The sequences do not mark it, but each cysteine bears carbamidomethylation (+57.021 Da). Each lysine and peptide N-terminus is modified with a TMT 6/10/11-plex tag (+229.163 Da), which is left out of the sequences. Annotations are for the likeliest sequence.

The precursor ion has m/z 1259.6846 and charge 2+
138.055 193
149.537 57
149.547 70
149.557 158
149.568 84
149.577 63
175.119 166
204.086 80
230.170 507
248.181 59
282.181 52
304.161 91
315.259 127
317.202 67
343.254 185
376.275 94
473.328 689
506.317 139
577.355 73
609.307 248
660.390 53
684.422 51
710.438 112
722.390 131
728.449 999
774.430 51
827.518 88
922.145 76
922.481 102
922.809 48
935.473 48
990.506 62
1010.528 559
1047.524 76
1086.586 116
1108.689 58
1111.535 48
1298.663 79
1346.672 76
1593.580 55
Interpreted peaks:
ion	m/z
y1 +K	376.275
y2 +P	473.328
y5 +PGT	728.449
y6 +V	827.518
y9 +PAL	1108.689
b1 +I	343.254
b2 +Y	506.317
b3 +A	577.355
b8	1111.535
y5-18	710.438
b4-64	660.390
b5-64	774.430
b7-64	990.506
b8-64	1047.524
b11-64	1346.672
a1	315.259
int(PAL)	282.181
intact tag	230.170
Leading candidate: IYAM[Oxidation]NSEGIGEPALVPGTPK 0.90
Precursor mass error: -0.3 ppm
Backbone bonds with an ion: 9 of 19
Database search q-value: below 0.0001

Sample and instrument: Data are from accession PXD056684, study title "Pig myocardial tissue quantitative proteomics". Species sampled: Sus scrofa domesticus. Sample conditions: strain: Large White; material: myocardial tissue. Protein digestion was performed with trypsin. Spectra were recorded on Orbitrap Fusion using HCD fragmentation.